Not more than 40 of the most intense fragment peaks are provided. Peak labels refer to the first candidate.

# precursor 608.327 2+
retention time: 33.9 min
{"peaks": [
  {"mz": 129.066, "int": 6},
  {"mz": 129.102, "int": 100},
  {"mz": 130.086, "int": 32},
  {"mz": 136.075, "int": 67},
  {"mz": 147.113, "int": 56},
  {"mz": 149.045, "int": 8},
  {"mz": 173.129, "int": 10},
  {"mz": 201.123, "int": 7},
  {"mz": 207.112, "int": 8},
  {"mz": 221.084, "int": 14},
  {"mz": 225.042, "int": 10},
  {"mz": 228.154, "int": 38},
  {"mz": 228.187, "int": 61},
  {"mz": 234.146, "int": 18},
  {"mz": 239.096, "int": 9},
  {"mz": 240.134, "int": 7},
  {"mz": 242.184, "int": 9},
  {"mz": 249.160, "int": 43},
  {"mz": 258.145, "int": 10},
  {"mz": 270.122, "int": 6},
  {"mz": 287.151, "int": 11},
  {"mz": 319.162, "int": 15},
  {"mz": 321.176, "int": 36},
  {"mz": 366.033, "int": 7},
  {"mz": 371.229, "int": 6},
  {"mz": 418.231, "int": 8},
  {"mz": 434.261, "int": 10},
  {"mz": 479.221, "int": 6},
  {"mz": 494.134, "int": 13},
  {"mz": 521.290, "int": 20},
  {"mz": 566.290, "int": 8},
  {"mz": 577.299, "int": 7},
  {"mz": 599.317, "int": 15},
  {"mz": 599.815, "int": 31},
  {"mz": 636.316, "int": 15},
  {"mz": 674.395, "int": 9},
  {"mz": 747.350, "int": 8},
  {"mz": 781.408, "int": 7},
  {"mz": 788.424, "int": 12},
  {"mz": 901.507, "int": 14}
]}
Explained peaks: y1 +K = 147.11, y3 +GD = 319.16, y4 +V = 418.23, y6 +K(cam)A = 674.40, y7 +N = 788.42, y8 +I = 901.51, y1-H2O = 129.10, y1-NH3 = 130.09, b6-NH3 = 781.41, a2 = 287.15, prec-H2O^2+ = 599.32, prec-NH3^2+ = 599.82
Possible peptides:
1. QWINK(cam)AVGDK (confidence 75%)

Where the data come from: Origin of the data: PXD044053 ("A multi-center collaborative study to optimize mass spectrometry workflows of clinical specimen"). The sample was prepared from Homo sapiens. Cleaved with trypsin. Dissociation method: HCD.